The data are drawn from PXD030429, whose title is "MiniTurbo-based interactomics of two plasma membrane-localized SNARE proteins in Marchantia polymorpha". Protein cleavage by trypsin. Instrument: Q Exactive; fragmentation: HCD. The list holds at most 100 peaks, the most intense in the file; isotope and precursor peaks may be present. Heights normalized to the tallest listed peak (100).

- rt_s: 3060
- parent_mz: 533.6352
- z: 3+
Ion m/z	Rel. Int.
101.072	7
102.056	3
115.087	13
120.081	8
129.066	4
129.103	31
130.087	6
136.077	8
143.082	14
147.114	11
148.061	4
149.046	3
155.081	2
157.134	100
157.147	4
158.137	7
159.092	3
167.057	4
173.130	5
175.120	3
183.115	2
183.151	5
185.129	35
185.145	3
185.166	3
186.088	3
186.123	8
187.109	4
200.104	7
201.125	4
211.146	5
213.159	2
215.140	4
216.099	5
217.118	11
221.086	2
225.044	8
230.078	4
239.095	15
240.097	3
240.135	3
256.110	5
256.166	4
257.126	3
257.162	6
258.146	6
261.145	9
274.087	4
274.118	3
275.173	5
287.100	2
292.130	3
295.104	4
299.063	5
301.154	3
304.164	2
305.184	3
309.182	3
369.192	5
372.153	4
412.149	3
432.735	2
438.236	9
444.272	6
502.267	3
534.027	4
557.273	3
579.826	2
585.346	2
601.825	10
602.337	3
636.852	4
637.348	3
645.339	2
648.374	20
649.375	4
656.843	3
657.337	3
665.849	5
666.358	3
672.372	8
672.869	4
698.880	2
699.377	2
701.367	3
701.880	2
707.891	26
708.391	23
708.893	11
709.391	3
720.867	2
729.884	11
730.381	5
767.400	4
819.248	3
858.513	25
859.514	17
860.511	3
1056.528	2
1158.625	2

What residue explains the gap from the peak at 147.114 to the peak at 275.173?
Between the peaks lies a gap of 128.059, matching glutamine (Q), for which the residue mass is 128.059.

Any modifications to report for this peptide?
No.

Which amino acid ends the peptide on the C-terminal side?
Residue: lysine (K).

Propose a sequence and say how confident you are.
1. AIAANDGKPLPLYQK (near certain, 99%)

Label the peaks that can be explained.
147.114 y1
275.173 y2
438.236 y3
648.374 y5
858.513 y7
579.826 y10 2+
636.852 y11 2+
672.372 y12 2+
707.891 y13 2+
185.129 b2
256.166 b3
129.103 y1-H2O
130.087 y1-NH3
257.162 y2-H2O
258.146 y2-NH3
698.880 y13-H2O 2+
699.377 y13-NH3 2+
157.134 a2
115.087 int AA-CO
143.082 int AA
183.151 int PL-CO
186.088 int AN
186.123 int GK
211.146 int PL
230.078 int ND
257.126 int AAN
287.100 int NDG
292.130 int YQ
301.154 int DGK
372.153 int AAND
502.267 int PLYQ
101.072 immonium Q
136.077 immonium Y
158.137 a2 isotope
637.348 y11 2+ isotope
649.375 y5 isotope
672.869 y12 2+ isotope
708.391 y13 2+ isotope
708.893 y13 2+ 2nd isotope
709.391 y13 2+ 3rd isotope
859.514 y7 isotope
860.511 y7 2nd isotope

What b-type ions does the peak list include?
b2 and b3.

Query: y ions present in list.
y1, y2, y3, y5, y7, y10, y11, y12 and y13.

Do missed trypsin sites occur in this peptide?
No missed cleavages.